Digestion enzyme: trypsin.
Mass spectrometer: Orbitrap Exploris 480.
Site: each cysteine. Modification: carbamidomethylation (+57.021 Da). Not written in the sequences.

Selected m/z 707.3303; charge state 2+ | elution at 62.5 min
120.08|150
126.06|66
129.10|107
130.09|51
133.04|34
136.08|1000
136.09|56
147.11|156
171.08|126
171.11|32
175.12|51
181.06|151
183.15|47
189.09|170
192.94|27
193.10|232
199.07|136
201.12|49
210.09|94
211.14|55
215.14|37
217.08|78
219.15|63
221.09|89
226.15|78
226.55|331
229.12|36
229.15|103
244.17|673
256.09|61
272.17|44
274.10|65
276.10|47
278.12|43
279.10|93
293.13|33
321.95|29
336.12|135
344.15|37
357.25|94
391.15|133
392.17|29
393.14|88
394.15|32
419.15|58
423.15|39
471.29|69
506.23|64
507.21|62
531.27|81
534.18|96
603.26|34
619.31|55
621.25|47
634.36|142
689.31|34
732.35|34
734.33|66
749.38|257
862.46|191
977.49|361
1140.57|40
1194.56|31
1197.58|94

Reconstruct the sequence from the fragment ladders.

The neutral mass calculated from the precursor m/z 707.3303 and charge 2+ is 1412.646 Da.

For the y series, read from the C-terminus and start from water plus a proton (19.018):
y1 147.11: +128.09 = K
y2 244.17: +97.06 = P
y3 357.25: +113.08 = L/I
y4 471.29: +114.04 = N
y5 634.36: +163.07 = Y
y6 749.38: +115.02 = D
y7 862.46: +113.08 = L/I
y8 977.49: +115.03 = D
y9 1140.57: +163.08 = Y
y10 1197.58: +57.01 = G
Delta mass, final y ion to intact peptide (MH+): 216.07 = a gap that could be D + T, or E + S

In the b series, reading runs from the N-terminus and begins at a proton (1.007):
b2 217.08: +216.07 = a gap that could be D + T, or E + S
b3 274.10: +57.02 = G

Combined: (216.07 Da)GYDLDYNLPK. These steps give only the mass of each gap. Mass does not tell L from I, so L stands for either.

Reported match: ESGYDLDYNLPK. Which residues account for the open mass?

216.07 Da is ES, whose residues add up to 216.075.
Peptide mass: 1412.646 Da (calculated).

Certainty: 0.99
Fragment assignments: 147.11 y1; 244.17 y2; 357.25 y3; 471.29 y4; 634.36 y5; 749.38 y6; 862.46 y7; 977.49 y8; 1140.57 y9; 1197.58 y10; 217.08 b2; 274.10 b3; 129.10 y1-18; 130.09 y1-17; 226.15 y2-18; 732.35 y6-17; 199.07 b2-18; 256.09 b3-18; 419.15 b4-18; 534.18 b5-18; 189.09 a2; 183.15 internal LP-28; 193.10 internal GY-28; 201.12 internal DL-28; 211.14 internal LP; 221.09 internal GY; 229.12 internal DL; 278.12 internal YN; 279.10 internal YD; 336.12 internal GYD; 344.15 internal DLD; 393.14 internal DYN; 423.15 internal SGYD; 506.23 internal LDYN; 507.21 internal YDLD; 136.08 immonium Y